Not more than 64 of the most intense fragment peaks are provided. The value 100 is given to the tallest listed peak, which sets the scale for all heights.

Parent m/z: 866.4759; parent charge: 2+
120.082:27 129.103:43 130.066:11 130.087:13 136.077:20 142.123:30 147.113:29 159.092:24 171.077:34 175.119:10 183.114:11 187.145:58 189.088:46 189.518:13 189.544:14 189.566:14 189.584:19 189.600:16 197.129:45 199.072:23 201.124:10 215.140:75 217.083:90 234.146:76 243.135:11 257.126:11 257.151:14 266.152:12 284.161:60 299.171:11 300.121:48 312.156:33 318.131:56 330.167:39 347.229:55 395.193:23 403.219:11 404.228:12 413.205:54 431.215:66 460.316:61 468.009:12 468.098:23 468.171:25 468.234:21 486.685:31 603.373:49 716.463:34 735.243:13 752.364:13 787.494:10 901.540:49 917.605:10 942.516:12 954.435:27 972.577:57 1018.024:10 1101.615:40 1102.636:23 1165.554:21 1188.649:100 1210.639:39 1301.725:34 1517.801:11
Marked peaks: y1 +K (147.113) | y2 +S (234.146) | y3 +L (347.229) | y4 +L (460.316) | y5 +E(me) (603.373) | y6 +L (716.463) | y7 +A (787.494) | y8 +N (901.540) | y9 +A (972.577) | y10 +E (1101.615) | y11 +S (1188.649) | y12 +L (1301.725) | y14 +SE (1517.801) | b2 +IT (215.140) | b4 +SE (431.215) | y1-18 (129.103) | y1-17 (130.087) | b2-18 (197.129) | b3-18 (284.161) | b4-18 (413.205) | a2 (187.145) | a4 (403.219) | int TS-18 (171.077) | int LS-18 (183.114) | int TS (189.088) | int SE-18 (199.072) | int LS (201.124) | int SE (217.083) | int EL (243.135) | int ANA (257.126) | int LE(me) (257.151) | int NAL (299.171) | int TSE-18 (300.121) | int SEL-18 (312.156) | int TSE (318.131) | int SEL (330.167)
Best candidate: ITSELSEANALE(me)LLSK, probability 90%
Formula: C75H130N18O28; Monoisotopic mass: 1730.9302 Da; Cleavages seen: 13 of 15; From protein: Telomere-associated protein RIF1 (RIF1, Q5UIP0); Organism: Homo sapiens; Order not fixed by the main ion series: I1-T2, S3-E4

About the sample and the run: The sample was sourced from Homo sapiens. Experimental condition: strain: HEK293T; material: cells; genotype: SFB tag knock-in at endogenous RIF1 N-terminus; treatment: bait: SFB-RIF1; extract: chromatin fraction, tandem affinity purification. Protease for the digest: trypsin. The spectra come from Q Exactive HF, and fragmentation was by HCD.